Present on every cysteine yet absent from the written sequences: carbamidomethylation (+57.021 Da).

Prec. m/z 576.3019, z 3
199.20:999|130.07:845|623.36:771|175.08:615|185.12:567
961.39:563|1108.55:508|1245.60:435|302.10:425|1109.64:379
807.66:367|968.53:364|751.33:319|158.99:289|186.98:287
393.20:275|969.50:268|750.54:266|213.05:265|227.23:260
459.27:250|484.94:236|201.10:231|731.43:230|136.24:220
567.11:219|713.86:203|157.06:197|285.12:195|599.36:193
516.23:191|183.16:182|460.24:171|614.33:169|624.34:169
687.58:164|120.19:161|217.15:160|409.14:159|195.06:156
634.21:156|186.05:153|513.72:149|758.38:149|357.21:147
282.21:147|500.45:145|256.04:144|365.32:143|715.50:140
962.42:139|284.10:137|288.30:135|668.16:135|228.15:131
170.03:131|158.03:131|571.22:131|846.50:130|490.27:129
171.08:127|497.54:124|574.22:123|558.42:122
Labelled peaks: 120.19: F immonium, 158.99: W immonium, 175.08: y1, 185.12: b4++, 199.20: a2, 227.23: b2, 490.27: y3, 614.33: y9-H2O++, 623.36: y9++, 715.50: y11++, 731.43: y5, 751.33: y12++, 807.66: y13++, 846.50: y6, 961.39: y7, 962.42: y7 isotope, 1108.55: y8, 1245.60: y9
Ranking:
#1 ILAAIHFDDLQWER - very strong
Modifications: none; Molecular formula: C80H119N21O22; Monoisotopic mass: 1725.8839 Da; Mass error: +0.0 ppm; Protein match: Short-chain dehydrogenase/reductase SDR (MSMEI_0857, I7FX58); Organism: Mycolicibacterium smegmatis

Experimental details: The biological source of the sample is Mycolicibacterium smegmatis. Experimental condition: material: whole cells; medium: Middlebrook 7H9; time: mid-exponential phase (OD600 0.8); genotype: wild type. Digestion was done with trypsin. The mass spectrometer used for acquisition was Orbitrap Fusion. Fragments were measured at unit resolution, so match them within 0.5 m/z.